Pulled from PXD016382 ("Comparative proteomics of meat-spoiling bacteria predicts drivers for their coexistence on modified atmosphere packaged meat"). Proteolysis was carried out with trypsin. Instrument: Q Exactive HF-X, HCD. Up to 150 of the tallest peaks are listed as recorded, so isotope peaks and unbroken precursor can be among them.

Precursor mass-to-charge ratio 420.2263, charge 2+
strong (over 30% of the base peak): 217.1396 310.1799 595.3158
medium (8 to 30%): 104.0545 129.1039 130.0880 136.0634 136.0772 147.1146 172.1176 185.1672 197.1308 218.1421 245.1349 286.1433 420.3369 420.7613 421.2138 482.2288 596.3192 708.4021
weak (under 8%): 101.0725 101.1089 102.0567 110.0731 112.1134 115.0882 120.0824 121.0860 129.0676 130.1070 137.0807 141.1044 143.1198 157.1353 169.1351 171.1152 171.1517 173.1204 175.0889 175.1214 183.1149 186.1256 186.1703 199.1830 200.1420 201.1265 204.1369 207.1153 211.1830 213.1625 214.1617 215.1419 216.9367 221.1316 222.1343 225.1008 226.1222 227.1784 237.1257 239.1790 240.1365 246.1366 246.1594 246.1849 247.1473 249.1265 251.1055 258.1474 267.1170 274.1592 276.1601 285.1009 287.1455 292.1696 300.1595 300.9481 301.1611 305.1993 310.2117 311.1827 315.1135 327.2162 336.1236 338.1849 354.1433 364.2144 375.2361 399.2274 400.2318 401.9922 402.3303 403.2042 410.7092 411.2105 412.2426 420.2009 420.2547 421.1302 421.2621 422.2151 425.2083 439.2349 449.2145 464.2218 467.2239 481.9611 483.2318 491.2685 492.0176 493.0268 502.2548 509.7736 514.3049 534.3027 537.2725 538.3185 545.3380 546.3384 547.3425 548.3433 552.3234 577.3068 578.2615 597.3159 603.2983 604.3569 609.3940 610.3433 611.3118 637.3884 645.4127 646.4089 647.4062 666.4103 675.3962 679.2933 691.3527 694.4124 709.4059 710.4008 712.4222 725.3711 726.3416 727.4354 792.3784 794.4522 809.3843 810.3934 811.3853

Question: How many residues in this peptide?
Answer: The peptide has 7 residues.

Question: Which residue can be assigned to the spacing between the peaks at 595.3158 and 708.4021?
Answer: The interval measures 113.0863 and matches leucine or isoleucine (L/I), residue mass 113.0841.

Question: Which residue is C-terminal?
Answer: K = lysine.

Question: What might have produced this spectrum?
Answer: MILGDYK
ID confidence: 99%

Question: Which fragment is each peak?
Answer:
* 217.1396 = a2
* 595.3158 = y5
* 310.1799 = y2
* 104.0545 = imm. M
* 129.1039 = y1-H2O
* 147.1146 = y1
* 245.1349 = b2
* 482.2288 = y4
* 286.1433 = internal LGD
* 708.4021 = y6
* 136.0772 = imm. Y
* 596.3192 = y5 13C
* 130.0880 = y1-NH3
* 218.1421 = a2 13C
* 311.1827 = y2 13C
* 709.4059 = y6 13C
* 425.2083 = y3
* 292.1696 = y2-H2O
* 199.1830 = internal IL-CO
* 143.1198 = internal LG-CO
* 483.2318 = y4 13C
* 171.1152 = internal LG
* 577.3068 = y5-H2O
* 399.2274 = internal ILGD
* 287.1455 = internal LGD 13C
* 137.0807 = imm. Y 13C
* 227.1784 = internal IL
* 336.1236 = internal GDY
* 464.2218 = y4-H2O
* 246.1366 = b2 13C
* 130.1070 = y1-H2O 13C
* 400.2318 = internal ILGD 13C
* 101.1089 = imm. K

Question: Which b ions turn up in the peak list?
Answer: b2.

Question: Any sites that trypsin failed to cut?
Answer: None.

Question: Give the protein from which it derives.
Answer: CRISPR-associated endonuclease Cas9 (cas9, A0ABS7V639, Leuconostoc gelidum), residues 307 to 313 (not unique: other genes encoding it, 1).